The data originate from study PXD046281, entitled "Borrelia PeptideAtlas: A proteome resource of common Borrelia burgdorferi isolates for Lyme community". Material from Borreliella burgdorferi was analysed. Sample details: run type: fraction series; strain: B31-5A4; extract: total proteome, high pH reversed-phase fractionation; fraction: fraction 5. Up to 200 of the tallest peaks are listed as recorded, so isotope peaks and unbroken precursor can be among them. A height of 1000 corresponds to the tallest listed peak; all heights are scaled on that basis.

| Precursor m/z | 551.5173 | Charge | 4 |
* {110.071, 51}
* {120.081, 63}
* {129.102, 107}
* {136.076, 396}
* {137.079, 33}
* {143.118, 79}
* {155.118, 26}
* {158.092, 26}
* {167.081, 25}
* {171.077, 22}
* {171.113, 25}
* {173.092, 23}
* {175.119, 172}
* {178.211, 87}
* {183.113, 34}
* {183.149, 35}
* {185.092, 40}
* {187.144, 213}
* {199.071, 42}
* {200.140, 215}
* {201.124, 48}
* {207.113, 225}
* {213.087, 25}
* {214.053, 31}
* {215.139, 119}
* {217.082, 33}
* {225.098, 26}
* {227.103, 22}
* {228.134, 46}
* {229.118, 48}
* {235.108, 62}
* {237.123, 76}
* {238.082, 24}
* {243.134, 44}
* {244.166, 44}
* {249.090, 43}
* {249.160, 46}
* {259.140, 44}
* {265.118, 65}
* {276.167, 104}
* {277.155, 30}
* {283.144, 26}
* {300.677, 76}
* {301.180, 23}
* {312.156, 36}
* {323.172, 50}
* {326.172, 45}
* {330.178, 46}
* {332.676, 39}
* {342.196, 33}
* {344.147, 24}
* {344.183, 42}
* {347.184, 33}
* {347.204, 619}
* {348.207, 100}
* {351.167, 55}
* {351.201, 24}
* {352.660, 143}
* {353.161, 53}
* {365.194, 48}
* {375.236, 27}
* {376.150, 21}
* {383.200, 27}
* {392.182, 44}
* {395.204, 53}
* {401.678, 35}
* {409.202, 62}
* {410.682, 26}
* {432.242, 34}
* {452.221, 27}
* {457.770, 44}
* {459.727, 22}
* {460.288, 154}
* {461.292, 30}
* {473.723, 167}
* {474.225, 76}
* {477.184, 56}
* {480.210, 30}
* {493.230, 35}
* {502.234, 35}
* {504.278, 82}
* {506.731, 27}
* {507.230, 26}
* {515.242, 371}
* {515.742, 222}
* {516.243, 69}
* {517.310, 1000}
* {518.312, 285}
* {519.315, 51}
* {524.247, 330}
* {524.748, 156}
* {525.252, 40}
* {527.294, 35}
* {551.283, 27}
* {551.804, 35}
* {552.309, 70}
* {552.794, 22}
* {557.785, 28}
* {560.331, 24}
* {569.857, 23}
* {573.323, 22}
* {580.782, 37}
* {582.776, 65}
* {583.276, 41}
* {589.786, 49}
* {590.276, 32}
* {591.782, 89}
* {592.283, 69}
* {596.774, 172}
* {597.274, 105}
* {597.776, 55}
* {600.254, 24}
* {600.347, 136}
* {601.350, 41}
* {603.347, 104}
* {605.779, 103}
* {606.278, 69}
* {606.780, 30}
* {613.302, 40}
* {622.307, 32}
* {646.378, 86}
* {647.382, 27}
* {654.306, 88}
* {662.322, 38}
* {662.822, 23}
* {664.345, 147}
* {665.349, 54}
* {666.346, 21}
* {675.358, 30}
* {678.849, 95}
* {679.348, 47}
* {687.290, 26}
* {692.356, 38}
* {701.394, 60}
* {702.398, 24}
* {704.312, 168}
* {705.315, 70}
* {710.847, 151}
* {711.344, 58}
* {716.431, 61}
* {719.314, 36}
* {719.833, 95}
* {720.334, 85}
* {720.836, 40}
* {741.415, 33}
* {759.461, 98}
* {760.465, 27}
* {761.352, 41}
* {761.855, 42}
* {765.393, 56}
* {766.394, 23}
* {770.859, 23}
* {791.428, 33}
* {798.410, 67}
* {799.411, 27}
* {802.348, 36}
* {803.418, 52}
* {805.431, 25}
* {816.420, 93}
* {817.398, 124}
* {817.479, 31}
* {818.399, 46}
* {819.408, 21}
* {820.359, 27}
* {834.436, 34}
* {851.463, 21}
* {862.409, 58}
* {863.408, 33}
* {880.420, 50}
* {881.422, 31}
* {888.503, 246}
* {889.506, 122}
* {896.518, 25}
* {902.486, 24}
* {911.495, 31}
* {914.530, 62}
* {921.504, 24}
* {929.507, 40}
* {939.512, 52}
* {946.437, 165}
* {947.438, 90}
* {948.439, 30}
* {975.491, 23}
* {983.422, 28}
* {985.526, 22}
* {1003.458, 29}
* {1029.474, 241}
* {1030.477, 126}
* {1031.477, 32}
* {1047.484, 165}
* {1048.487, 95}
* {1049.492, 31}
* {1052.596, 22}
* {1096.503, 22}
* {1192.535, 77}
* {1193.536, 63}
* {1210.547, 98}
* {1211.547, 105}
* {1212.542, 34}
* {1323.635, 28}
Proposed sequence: NIHSHDIETYLDTM[Oxidation]GIATR
How sure: 0.99
Modifications: oxidation on M14
Precursor error: +1.2 ppm
Matched intensity: 69%
Backbone bonds with an ion: 16 of 18
Order taken from the database: N1-I2, H5-D6
Peak assignments: y1 175.12, y2 276.17, y3 347.20, y4 460.29, y5 517.31, y6 664.35, y6(2+) 332.68, y7 765.39, y7(2+) 383.20, y8 880.42, b2 228.13, b3 365.19, b4 452.22, b6 704.31, b6(2+) 352.66, b7 817.40, b7(2+) 409.20, b8 946.44, b8(2+) 473.72, b9 1047.48, b9(2+) 524.25, b10 1210.55, b10(2+) 605.78, b11 1323.64, b11(2+) 662.32, b12(2+) 719.83, y1-17 158.09, y2-17 259.14, y3-17 330.18, y6-64 600.35, y6-64(2+) 300.68, y7-64 701.39, y7-64(2+) 351.20, y8-64 816.42, y8-18 862.41, y9-64 929.51, y9-18 975.49, b3-18 347.18, b6-17 687.29, b6-17(2+) 344.15, b9-18 1029.47, b9-18(2+) 515.24, b10-18 1192.54, b10-18(2+) 596.77, b13-18(2+) 761.35, a2 200.14, internal GI-28 143.12, internal GI 171.11, internal AT 173.09, internal DT-18 199.07, internal DI-28 201.12, internal IE-28 215.14, internal DT 217.08, internal HS 225.10, internal DI 229.12, internal TY-28 237.12, internal IE 243.13, internal TM[Oxidation] 249.09, internal YL-28 249.16, internal TY 265.12, internal YL 277.16, internal IET-18 326.17, internal IET 344.18, internal YLD 392.18, internal HSHD 477.18, internal TYLD 493.23, imm(H) 110.07, imm(Y) 136.08, imm(Y)+i 137.08, y6-64(2+)+i 301.18, y3+i 348.21, b6(2+)+i 353.16, y4+i 461.29, b8(2+)+i 474.23, b9-18(2+)+i 515.74, b9-18(2+)+2i 516.24, y5+i 518.31, y5+2i 519.32, b9(2+)+i 524.75, b9(2+)+2i 525.25, b10-18(2+)+i 597.27, b10-18(2+)+2i 597.78, y6-64+i 601.35, b10(2+)+i 606.28, b10(2+)+2i 606.78, b11(2+)+i 662.82, y6+i 665.35, y6+2i 666.35, y7-64+i 702.40, b6+i 705.32, b12(2+)+i 720.33, b12(2+)+2i 720.84, b13-18(2+)+i 761.86, y7+i 766.39, b7+i 818.40, b7+2i 819.41, y8-18+i 863.41, y8+i 881.42, b8+i 947.44, b8+2i 948.44, b9-18+i 1030.48, b9-18+2i 1031.48, b9+i 1048.49, b9+2i 1049.49, b10-18+i 1193.54, b10+i 1211.55, b10+2i 1212.54